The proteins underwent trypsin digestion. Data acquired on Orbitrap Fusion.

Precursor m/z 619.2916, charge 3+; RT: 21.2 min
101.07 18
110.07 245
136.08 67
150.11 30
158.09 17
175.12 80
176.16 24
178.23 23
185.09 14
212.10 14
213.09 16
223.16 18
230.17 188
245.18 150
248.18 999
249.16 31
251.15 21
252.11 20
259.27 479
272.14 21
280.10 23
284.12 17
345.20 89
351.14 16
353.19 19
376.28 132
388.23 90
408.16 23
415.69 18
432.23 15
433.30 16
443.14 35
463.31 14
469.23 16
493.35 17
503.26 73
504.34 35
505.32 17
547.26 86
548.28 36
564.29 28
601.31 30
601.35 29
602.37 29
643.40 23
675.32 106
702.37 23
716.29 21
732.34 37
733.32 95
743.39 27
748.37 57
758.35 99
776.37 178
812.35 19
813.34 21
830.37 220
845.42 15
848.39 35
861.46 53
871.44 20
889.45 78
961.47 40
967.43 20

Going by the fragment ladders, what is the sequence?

Charge 3+ and m/z 619.2916 put the neutral mass of the precursor at 1854.853 Da.

y ions: C-terminus first, starting mass water plus a proton (19.018):
y1 175.12: +156.10 = R
y3 388.23: +213.11 = tentatively G + R, or N + V, order unknown
y4 503.26: +115.03 = D
y6 733.32: +230.06 = possibly D + D
y7 830.37: +97.05 = P
y8 967.43: +137.06 = H
Step from the last y ion to MH+: 888.43 = a stretch of undetermined residues

b series read N-terminus first; origin at a proton (1.007):
b1 345.20: +344.19 = possibly D, after taking off the terminal +229.16
b2 432.23: +87.03 = S
b3 547.26: +115.03 = D
b4 675.32: +128.06 = Q
b5 776.37: +101.05 = T
b6 889.45: +113.08 = L/I

Sequence with mass gaps: {344.19}SDQTLHP{230.06}D{213.11}R. Mass does not tell L from I, so L stands for either.

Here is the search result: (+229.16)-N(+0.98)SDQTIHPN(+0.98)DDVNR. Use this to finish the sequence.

The gap of 344.19 is (+229.16)-N(+0.98), calculated 344.190.
The gap of 230.06 is N(+0.98)D, calculated 230.054.
The gap of 213.11 is VN, calculated 213.111.
Peptide mass: 1854.855 Da (calculated).

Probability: 99%
Fragment annotation: immonium Q 101.07 | immonium H 110.07 | y_1-NH3 158.09 | y_1 175.12 | tag ion 230.17 | y_2-NH3 272.14 | b_1 345.20 | y_3 388.23 | y_7^2 415.69 | b_2 432.23 | internal-PN(+0.98)DD 443.14 | y_4 503.26 | b_3 547.26 | b_4 675.32 | y_6-NH3 716.29 | y_6 733.32 | a_5 748.37 | b_5-H2O 758.35 | b_5 776.37 | y_7-H2O 812.35 | y_7-NH3 813.34 | y_7 830.37 | a_6 861.46 | b_6-H2O 871.44 | b_6 889.45 | y_8 967.43